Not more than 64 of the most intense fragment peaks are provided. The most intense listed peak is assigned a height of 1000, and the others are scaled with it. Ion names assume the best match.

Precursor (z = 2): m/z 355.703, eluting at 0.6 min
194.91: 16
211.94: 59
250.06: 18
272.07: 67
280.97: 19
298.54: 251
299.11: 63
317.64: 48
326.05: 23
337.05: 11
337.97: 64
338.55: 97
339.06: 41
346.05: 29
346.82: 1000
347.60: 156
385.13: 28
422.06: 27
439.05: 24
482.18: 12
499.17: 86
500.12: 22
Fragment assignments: 272.07 [y2 +PR], 385.13 [y3 +I], 499.17 [y4 +N], 211.94 [b3 +GPG], 326.05 [b4 +N], 439.05 [b5 +I], 422.06 [b5-NH3], 346.82 [precursor-H2O(2+)], 500.12 [y4 isotope]
Proposed peptide: GPGNIPR
Match probability: 0.90
Monoisotopic mass: 709.3871 Da
Share of listed intensity explained: 62%
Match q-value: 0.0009
Organism: Homo sapiens
Precursor neutral mass: 709.391 Da
Order not shown by the fragments: G1-G3, P6-R7

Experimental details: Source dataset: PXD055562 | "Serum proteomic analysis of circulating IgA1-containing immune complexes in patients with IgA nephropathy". The sample under study is from Homo sapiens. Protein digestion was performed with trypsin. Mass spectrometer used: LTQ Orbitrap Velos. Low-resolution MS/MS; allow 0.5 m/z on fragment masses.